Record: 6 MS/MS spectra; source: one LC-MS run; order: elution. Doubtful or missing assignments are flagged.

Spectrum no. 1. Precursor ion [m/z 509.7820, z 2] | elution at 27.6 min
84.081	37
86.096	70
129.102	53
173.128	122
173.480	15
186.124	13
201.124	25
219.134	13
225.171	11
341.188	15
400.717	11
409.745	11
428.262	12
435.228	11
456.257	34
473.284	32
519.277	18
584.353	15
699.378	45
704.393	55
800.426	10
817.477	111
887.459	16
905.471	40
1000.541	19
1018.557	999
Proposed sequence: RLGEKDTSL
P(correct): 90%
Peak labels: 219.134 [y2]; 456.257 [b4]; 584.353 [b5]; 699.378 [b6]; 800.426 [b7]; 400.717 [b7++]; 887.459 [b8]; 201.124 [y2-H2O]; 341.188 [b6-H2O++]; 435.228 [b8-H2O++]; 428.262 [a4]; 1018.557 [p]; 84.081 [imm K-NH3]; 86.096 [imm L/I]

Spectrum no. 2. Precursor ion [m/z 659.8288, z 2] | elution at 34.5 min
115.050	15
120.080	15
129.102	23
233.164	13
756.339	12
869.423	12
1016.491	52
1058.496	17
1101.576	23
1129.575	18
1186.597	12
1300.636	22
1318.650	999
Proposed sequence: FLKGGGGGGGGGGGLGGG
P(correct): 60%
Peak labels: 1058.496 [y16]; 1016.491 [b14]; 1129.575 [b15]; 1186.597 [b16]; 115.050 [y2-H2O]; 233.164 [a2]; 1101.576 [a15]; 1318.650 [p]; 120.080 [imm F]

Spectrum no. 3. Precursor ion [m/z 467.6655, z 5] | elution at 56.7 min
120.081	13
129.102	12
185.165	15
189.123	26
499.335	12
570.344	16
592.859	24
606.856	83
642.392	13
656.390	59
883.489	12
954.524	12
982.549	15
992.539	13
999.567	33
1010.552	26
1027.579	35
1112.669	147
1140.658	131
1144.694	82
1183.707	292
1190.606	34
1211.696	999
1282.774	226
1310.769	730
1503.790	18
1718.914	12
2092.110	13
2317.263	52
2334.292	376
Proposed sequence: KLFNLSKEDDVRQYVVRKP
P(correct): 60%
Peak labels: 499.335 [y4]; 1144.694 [y9]; 1503.790 [y12]; 1718.914 [y14]; 1190.606 [b10]; 2334.292 [p]; 120.081 [imm F]

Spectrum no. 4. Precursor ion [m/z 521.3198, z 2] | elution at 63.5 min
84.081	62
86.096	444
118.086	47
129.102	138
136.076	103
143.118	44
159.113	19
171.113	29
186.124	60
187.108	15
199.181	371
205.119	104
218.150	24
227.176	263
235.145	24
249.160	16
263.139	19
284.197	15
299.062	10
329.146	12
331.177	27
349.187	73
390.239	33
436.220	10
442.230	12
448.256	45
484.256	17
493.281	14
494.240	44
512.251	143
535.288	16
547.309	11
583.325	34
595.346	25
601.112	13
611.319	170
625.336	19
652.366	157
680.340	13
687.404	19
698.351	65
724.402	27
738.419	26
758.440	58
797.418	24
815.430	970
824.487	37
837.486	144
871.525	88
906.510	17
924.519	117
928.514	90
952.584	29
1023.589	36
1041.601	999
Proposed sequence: GILAQEIVKA
P(correct): 90%
Peak labels: 218.150 [y2]; 687.404 [y6]; 758.440 [y7]; 871.525 [y8]; 171.113 [b2]; 284.197 [b3]; 824.487 [b8]; 952.584 [b9]; 143.118 [a2]; 84.081 [imm K-NH3]; 86.096 [imm L/I]
Apparently also in the isolation window: LLYGKYVSV/2 at m/z 521.30, with 118.086 [y1]; 205.119 [y2]; 227.176 [b2]; 390.239 [b3]; 595.346 [y5]; 652.366 [y6]; 738.419 [b6]; 815.430 [y7]; 837.486 [b7]; 924.519 [b8]; 928.514 [y8]

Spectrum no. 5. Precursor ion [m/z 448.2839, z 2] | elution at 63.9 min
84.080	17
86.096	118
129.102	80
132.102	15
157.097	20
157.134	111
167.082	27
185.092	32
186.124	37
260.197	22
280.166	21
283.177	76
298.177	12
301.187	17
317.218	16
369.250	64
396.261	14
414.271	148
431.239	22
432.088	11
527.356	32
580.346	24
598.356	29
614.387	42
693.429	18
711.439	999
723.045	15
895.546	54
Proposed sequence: ALPSLPGKI
P(correct): 99%
Peak labels: 132.102 [y1]; 260.197 [y2]; 317.218 [y3]; 414.271 [y4]; 527.356 [y5]; 614.387 [y6]; 711.439 [y7]; 396.261 [y4-H2O]; 693.429 [y7-H2O]; 157.134 [a2]; 157.097 [internal PS-CO]; 167.082 [internal PS-H2O]; 185.092 [internal PS]; 186.124 [internal GK]; 280.166 [internal LPS-H2O]; 283.177 [internal PGK]; 298.177 [internal LPS]; 580.346 [internal PSLPGK]; 84.080 [imm K-NH3]; 86.096 [imm L/I]

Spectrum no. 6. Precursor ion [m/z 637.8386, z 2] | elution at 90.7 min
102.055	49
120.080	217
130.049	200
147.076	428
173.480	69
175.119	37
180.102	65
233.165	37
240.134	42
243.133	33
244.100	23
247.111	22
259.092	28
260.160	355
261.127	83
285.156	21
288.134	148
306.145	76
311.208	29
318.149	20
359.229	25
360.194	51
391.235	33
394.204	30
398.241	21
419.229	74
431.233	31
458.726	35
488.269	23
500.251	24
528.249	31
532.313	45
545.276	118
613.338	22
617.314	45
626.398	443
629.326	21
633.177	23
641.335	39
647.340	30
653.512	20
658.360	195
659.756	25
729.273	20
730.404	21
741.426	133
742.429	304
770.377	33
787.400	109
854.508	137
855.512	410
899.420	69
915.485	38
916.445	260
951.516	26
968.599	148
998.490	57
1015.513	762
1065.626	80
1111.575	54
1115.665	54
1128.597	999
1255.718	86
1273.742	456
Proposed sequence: IM(ox)VANIEEVLQ
P(correct): 99%
Peak labels: 147.076 [y1]; 260.160 [y2]; 359.229 [y3]; 488.269 [y4]; 617.314 [y5]; 730.404 [y6]; 915.485 [y8]; 261.127 [b2]; 360.194 [b3]; 431.233 [b4]; 545.276 [b5]; 658.360 [b6]; 787.400 [b7]; 916.445 [b8]; 1015.513 [b9]; 1128.597 [b10]; 130.049 [y1-NH3]; 243.133 [y2-NH3]; 528.249 [b5-NH3]; 641.335 [b6-NH3]; 770.377 [b7-NH3]; 899.420 [b8-NH3]; 951.516 [b9-CH4SO]; 998.490 [b9-NH3]; 1111.575 [b10-NH3]; 629.326 [p-NH3++]; 247.111 [internal M(ox)V]; 259.092 [internal EE]; 285.156 [internal VAN]; 318.149 [internal M(ox)VA]; 398.241 [internal VANI]; 102.055 [imm E]

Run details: The sample under study is from Homo sapiens. The sample: run type: fraction series; strain: SK-N-MC expressing HLA-A*02:01; material: cells; health: Ewing sarcoma; treatment: untreated; extract: HLA class I peptides (bb7.2 immunoprecipitation); fraction: 2. No protease digestion was performed before the peptides were measured. The mass spectrometer used for acquisition was Orbitrap Fusion.